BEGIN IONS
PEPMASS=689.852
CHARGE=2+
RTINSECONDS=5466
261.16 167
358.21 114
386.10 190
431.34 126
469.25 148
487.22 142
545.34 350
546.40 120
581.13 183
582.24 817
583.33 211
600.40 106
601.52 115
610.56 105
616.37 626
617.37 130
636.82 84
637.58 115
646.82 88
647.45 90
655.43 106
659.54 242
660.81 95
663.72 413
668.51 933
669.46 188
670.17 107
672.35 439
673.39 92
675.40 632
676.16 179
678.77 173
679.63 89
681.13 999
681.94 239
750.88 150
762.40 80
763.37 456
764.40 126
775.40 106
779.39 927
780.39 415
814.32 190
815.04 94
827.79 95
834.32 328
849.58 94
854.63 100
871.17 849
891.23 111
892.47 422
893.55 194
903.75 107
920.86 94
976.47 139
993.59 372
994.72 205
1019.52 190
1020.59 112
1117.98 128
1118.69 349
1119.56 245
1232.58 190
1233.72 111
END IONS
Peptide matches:
#1 (carb)-DNLTLYANAVNK: likely
Matched peaks: y2 (261.16), a3 (358.21), b3 (386.10), y4 (431.34), b4-H2O (469.25), b4 (487.22), y5 (545.34), y5 iso1 (546.40), b5-H2O (582.24), b5 (600.40), y6 (616.37), y6 iso1 (617.37), prec-H2O^2+ (681.13), y7-NH3 (762.40), b6 (763.37), b6 iso1 (764.40), y7 (779.39), y7 iso1 (780.39), b7 (834.32), y8 (892.47), y8 iso1 (893.55), y9 (993.59), y9 iso1 (994.72), b9 (1019.52), b9 iso1 (1020.59), b10 (1118.69), b10 iso1 (1119.56), b11 (1232.58), b11 iso1 (1233.72)

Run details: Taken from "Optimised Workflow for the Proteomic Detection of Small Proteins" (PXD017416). The sample derives from Bacillus subtilis subsp. subtilis str. 168. The sample: strain: 168 trp+; material: cells; extract: Lys-C digest; method: LTQ Orbitrap Elite, CID. Fragmentation technique: CID. Low-resolution MS/MS; allow 0.5 m/z on fragment masses.